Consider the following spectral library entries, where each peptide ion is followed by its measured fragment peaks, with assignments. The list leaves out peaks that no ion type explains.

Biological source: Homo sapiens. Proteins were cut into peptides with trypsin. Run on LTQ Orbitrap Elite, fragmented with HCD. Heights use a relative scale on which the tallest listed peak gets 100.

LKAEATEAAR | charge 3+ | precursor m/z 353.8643
> 102.055,35 "Imm-E"
> 112.087,4 "Imm-R-NH3"
> 155.082,10 "internal AT-H2O"
> 158.093,13 "y1-NH3"
> 159.100,5 "y3^2"
> 173.092,15 "internal AT"
> 175.119,51 "y1"
> 200.139,3 "internal KA"
> 201.087,16 "internal AE"
> 203.103,6 "internal TE-CO"
> 214.616,4 "y4-H2O^2"
> 229.129,12 "y2-NH3"
> 231.098,5 "internal TE"
> 242.186,7 "b2"
> 246.156,34 "y2"
> 272.124,6 "internal AEA"
> 300.167,6 "y3-NH3"
> 311.171,5 "internal KAE-H2O"
> 313.224,4 "b3"
> 317.193,100 "y3"
> 329.183,4 "internal KAE"
> 373.170,4 "internal AEAT"
> 400.220,8 "internal KAEA"
> 428.222,35 "y4-H2O"
> 446.236,65 "y4"
> 464.749,7 "y9-H2O^2"
> 473.751,4 "y9^2"
> 513.305,6 "b5"
> 529.268,4 "y5-H2O"
> 547.283,12 "y5"
> 596.341,6 "b6-H2O"
> 600.311,9 "y6-H2O"
> 618.324,4 "y6"
> 729.352,5 "y7-H2O"
> 800.391,6 "y8-H2O"
Confidence in the match: 0.99

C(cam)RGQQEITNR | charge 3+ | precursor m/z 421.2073
> 101.071,17 "Imm-Q"
> 102.055,25 "Imm-E"
> 112.087,16 "Imm-R-NH3"
> 133.044,13 "a1"
> 158.093,13 "y1-NH3"
> 175.119,58 "y1"
> 251.614,23 "b4^2"
> 289.162,14 "y2"
> 300.112,11 "b2-NH3"
> 315.643,9 "b5^2"
> 317.135,10 "b2"
> 373.183,13 "y3-NH3"
> 374.161,10 "b3"
> 390.210,100 "y3"
> 474.222,10 "a4"
> 502.219,35 "b4"
> 503.294,66 "y4"
> 630.275,19 "b5"
> 632.338,25 "y5"
> 731.330,8 "a6"
> 742.291,8 "b6-NH3"
> 759.321,22 "b6"
Confidence in the match: 0.99

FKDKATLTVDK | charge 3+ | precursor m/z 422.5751
> 101.107,3 "Imm-K"
> 120.081,97 "Imm-F"
> 129.102,100 "y1-H2O"
> 130.087,21 "y1-NH3"
> 147.113,26 "y1"
> 173.128,7 "internal TV-CO"
> 187.145,9 "internal TL-CO"
> 201.123,3 "internal TV"
> 215.139,5 "internal TL"
> 244.129,13 "y2-H2O"
> 245.111,3 "y2-NH3"
> 262.140,35 "y2"
> 276.170,6 "b2"
> 286.663,6 "b5-H2O^2"
> 295.667,5 "b5^2"
> 315.167,3 "internal DKA"
> 316.150,5 "internal TVD"
> 337.187,3 "b6-H2O^2"
> 346.189,2 "b6^2"
> 361.208,17 "y3"
> 391.198,3 "b3"
> 393.727,3 "b7-H2O^2"
> 416.570,7 "parent-H2O^3"
> 438.265,4 "y8^2"
> 443.258,4 "internal KDKA"
> 444.250,6 "y4-H2O"
> 453.253,2 "b8^2"
> 462.256,33 "y4"
> 486.770,3 "y9-H2O^2"
> 487.268,3 "y9-NH3^2"
> 495.779,9 "y9^2"
> 550.818,5 "y10-H2O^2"
> 551.313,5 "y10-NH3^2"
> 559.825,12 "y10^2"
> 572.318,4 "b5-H2O"
> 575.339,14 "y5"
> 590.327,3 "b5"
> 673.365,3 "b6-H2O"
> 676.388,11 "y6"
> 691.381,4 "b6"
> 747.422,14 "y7"
Confidence in the match: 0.99